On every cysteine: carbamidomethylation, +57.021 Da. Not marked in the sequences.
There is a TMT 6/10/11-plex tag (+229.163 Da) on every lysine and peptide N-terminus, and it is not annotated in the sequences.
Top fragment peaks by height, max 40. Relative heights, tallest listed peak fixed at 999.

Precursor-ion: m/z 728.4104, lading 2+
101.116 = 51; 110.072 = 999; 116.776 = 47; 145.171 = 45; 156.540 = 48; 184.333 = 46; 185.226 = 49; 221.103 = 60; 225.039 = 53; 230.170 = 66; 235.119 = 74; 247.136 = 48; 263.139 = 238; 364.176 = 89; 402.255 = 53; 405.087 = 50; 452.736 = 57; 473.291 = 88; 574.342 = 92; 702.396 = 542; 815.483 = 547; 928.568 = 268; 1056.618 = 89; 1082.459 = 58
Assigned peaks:
263.139,y2 +PF
402.255,b2 +AT
473.291,b3 +A
574.342,b4 +T
702.396,b5 +Q
815.483,b6 +L
928.568,b7 +L
1056.618,b8 +Q
235.119,int HP
110.072,imm. H
230.170,cleaved tag
Sequence: ATATQLLQHPF (prob. 99%)
Chemical formula: C64[13C]4H107N16[15N]O18
Calculated monoisotopic mass: 1454.8085 Da
Error: -1.5 ppm
Explained intensity: 81%
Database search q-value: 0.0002
Observed mass: 1454.806 Da

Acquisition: The analysed material came from Homo sapiens. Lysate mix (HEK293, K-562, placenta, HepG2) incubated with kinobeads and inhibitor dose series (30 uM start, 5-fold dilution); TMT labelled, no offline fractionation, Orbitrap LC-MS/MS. Experimental condition: material: lysate mix of HEK293, K-562, HepG2 cells and placenta; method: kinobeads pull-down, TMT labelled. The proteins had been digested by trypsin.